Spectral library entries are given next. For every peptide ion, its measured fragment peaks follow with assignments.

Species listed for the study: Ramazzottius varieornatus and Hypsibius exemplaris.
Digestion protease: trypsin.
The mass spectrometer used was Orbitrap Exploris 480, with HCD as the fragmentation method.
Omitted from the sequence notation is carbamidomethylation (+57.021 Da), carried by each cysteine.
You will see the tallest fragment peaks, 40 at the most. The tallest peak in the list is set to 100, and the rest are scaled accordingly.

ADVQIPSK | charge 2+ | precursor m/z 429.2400
92.162	3	?
101.071	4	imm. Q
104.333	3	?
105.835	3	?
115.087	3	?
117.102	4	?
120.081	3	?
129.103	9	y1-18
130.087	4	y1-17
131.104	3	?
141.066	24	?
147.114	12	y1
159.077	25	a2
187.072	25	b2
187.109	11	?
200.141	4	internal VQ-28
211.107	3	?
214.156	4	?
216.136	3	y2-18
224.140	3	?
228.134	18	internal VQ
234.146	12	y2
240.134	4	?
258.147	3	a3
260.984	3	?
286.142	7	b3
313.189	7	y3-18
331.198	100	y3
343.162	9	internal DVQ
400.222	3	?
414.199	5	b4
444.281	32	y4
554.331	8	y5-18
555.314	15	y5-17
572.342	24	y5
630.364	5	?
671.411	25	y6
786.442	17	y7
Conf.: very high, 99%

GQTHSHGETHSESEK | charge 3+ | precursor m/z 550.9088
152.034	26	?
169.061	66	b2-17
186.087	100	b2
195.087	23	internal HG
211.119	22	internal TH-28
225.098	59	internal HS
239.114	69	internal TH
326.143	23	internal THS
358.665	40	y6^2
363.188	46	y3
409.188	44	y7^2
455.533	19	y12^3
483.215	18	?
489.216	26	y13^3
493.216	20	b5-18
502.217	19	y9^2
520.226	19	?
522.731	24	?
526.225	19	?
539.230	32	?
544.903	56	precursor-18^3
570.748	34	y10^2
579.261	87	y5
614.266	57	y11^2
644.771	21	b12^2
673.798	18	?
679.276	24	b13-18^2
682.792	56	y12^2
688.283	22	b13^2
716.320	36	y6
724.317	28	y13-18^2
733.317	70	y13^2
752.800	23	b14^2
817.364	33	y7
834.347	22	b8
917.394	23	b9-18
935.394	17	b9
1003.432	62	y9
1140.500	31	y10
1227.523	29	y11
Conf.: very high, 99%

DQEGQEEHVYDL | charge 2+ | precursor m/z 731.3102
159.092	7	?
201.124	11	?
209.055	14	?
226.082	16	b2-18
227.066	41	b2-17
237.135	9	internal HV
241.082	11	?
244.093	100	b2
247.129	27	y2
251.102	11	internal YD-28
279.098	10	internal YD
296.088	8	?
356.108	12	b3-17
373.136	26	b3
410.197	9	y3
430.265	20	?
495.220	6	internal EEHV
515.222	8	internal HVYD
581.233	12	?
646.319	11	y5
663.277	7	?
680.305	19	?
681.300	10	?
710.273	15	?
773.304	9	?
775.365	9	y6
809.348	13	?
843.370	11	?
953.366	12	b8
958.384	17	?
967.478	8	?
972.409	8	?
1015.443	7	y8-17
1052.422	13	b9
1087.436	13	?
1089.486	32	y9
1200.517	10	y10-18
1202.534	6	?
1218.519	27	y10
1220.512	7	?
Conf.: very high, 99%

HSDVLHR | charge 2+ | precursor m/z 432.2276
97.884	5	?
110.071	100	imm. H
175.119	19	y1
225.098	16	b2
349.867	5	?
423.224	24	precursor-18^2
524.334	11	y4
639.358	11	y5
726.390	40	y6
736.379	8	?
Conf.: very high, 99%

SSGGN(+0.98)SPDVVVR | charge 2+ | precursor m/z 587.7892
129.066	12	?
145.061	4	internal SG
147.076	30	a2
157.061	13	b2-18
175.071	27	b2
175.119	15	y1
202.082	3	internal SGG
203.066	3	internal N(+0.98)S
214.082	14	b3-18
232.092	3	b3
242.077	2	internal GN(+0.98)S-18
243.108	2	?
260.088	6	internal GN(+0.98)S
271.104	4	b4-18
274.188	7	y2
289.113	5	b4
299.100	3	?
312.156	3	internal PDV
317.110	11	internal SGGN(+0.98)
341.107	2	?
342.177	3	?
342.706	23	y6^2
373.255	11	y3
386.130	3	b5-18
386.221	2	y7^2
404.140	5	b5
455.152	3	?
472.324	17	y4
491.174	3	b6
491.750	2	y10-18^2
535.266	2	y11-18^2
570.299	5	?
578.783	3	precursor-18^2
684.404	100	y6
771.436	31	y7
886.462	24	y8
925.474	2	y9-18
943.483	20	y9
982.490	4	y10-18
1000.506	42	y10
Conf.: very high, 99%

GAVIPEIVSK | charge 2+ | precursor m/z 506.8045
110.071	4	?
120.081	7	?
129.066	6	b2
129.103	8	y1-18
130.086	4	y1-17
136.076	6	?
147.113	10	y1
183.113	17	?
185.165	15	internal VI-28
199.108	4	internal PE-28
200.140	4	a3
213.160	4	internal VI
227.103	20	internal PE
228.135	74	b3
234.147	7	y2
246.180	5	?
262.119	7	?
284.254	3	?
313.223	6	?
333.213	9	y3
336.700	23	y6^2
340.186	24	internal IPE
411.263	7	?
439.257	11	internal VIPE
446.297	12	y4
554.281	4	?
654.376	5	y6-18
662.138	4	?
672.393	100	y6
785.480	17	y7
817.123	4	?
Conf.: very high, 99%